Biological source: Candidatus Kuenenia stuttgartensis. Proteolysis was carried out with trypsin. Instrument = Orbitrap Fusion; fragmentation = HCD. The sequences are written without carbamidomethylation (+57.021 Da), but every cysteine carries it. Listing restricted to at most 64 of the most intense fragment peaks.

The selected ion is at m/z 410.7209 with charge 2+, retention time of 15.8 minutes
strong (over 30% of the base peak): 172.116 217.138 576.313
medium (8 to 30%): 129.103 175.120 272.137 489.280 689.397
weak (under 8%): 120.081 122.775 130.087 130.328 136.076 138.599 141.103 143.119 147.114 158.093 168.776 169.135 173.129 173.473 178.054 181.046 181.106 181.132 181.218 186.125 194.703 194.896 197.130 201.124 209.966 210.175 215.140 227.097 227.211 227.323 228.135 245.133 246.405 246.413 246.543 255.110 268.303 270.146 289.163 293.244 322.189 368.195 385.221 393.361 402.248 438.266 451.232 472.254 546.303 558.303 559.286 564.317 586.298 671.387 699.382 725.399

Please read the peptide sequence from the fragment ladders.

The precursor ion (m/z 410.7209, charge 2+) has a neutral mass of 819.427 Da.

Start at 19.018 (water plus a proton) and follow the y series from the C-terminus:
y1 175.120: +156.102 = R
y2 289.163: +114.043 = N
y3 402.248: +113.085 = L/I
y4 489.280: +87.032 = S
y5 576.313: +87.033 = S
y6 689.397: +113.084 = L/I
MH+ - last y ion: 131.04 = M

With a calculated mass of 819.427 Da, MISSLNR is the matched peptide. Telling L from I takes more than these masses.

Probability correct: 99%
Labelled peaks: [(158.093, "y1-NH3"), (173.129, "int IS-CO"), (175.120, "y1"), (201.124, "int IS"), (217.138, "a2"), (228.135, "int LN"), (245.133, "b2"), (272.137, "y2-NH3"), (289.163, "y2"), (385.221, "y3-NH3"), (402.248, "y3"), (472.254, "y4-NH3"), (489.280, "y4"), (558.303, "y5-H2O"), (559.286, "y5-NH3"), (576.313, "y5"), (671.387, "y6-H2O"), (689.397, "y6")]